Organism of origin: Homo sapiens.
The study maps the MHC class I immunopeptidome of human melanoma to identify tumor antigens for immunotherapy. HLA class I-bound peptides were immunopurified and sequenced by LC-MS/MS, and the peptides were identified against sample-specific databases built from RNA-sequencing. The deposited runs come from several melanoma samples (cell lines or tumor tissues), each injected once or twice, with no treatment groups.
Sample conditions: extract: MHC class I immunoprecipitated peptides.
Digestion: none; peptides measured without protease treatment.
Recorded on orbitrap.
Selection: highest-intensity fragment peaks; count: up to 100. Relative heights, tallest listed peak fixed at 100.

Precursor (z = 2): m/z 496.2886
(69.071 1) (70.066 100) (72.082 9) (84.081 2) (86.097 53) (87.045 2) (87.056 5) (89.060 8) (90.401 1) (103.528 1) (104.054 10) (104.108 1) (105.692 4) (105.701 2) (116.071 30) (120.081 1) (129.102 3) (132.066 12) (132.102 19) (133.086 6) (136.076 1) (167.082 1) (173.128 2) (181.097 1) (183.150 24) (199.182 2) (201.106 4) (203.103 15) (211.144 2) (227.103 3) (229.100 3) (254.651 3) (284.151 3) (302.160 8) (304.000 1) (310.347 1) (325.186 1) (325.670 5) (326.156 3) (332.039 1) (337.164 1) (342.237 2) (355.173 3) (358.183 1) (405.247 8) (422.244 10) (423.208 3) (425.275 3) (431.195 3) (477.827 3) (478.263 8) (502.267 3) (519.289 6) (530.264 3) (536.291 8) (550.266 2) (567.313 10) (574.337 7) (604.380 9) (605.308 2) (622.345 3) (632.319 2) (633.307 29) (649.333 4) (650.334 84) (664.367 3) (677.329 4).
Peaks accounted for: {"y1+ +L": 132.102, "y3+ +PI": 342.237, "b2+ +MP": 229.100, "b3+ +P": 326.156, "b4+ +P": 423.208, "b5+ +I": 536.291, "b6+ +N": 650.334, "b6-H2O+": 632.319, "b6-NH3+": 633.307, "a2+": 201.106, "internal-PI-CO": 183.150, "internal-PI": 211.144, "internal-PIN": 325.186, "internal-PPPI": 405.247, "internal-PPPIN": 519.289, "imm. P": 70.066, "imm. L/I": 86.097, "imm. N": 87.056, "imm. M": 104.054}
Call: MPPPINPIL, highly likely
Precursor mass error: +5.5 ppm; Matched intensity: 63%; Backbone bonds with an ion: 6 of 8; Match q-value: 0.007; Protein: Ubiquitin-associated protein 1 (UBAP1, Q9NZ09); Protein positions: 113-121; Organism: Homo sapiens; Neutral mass: 990.563 Da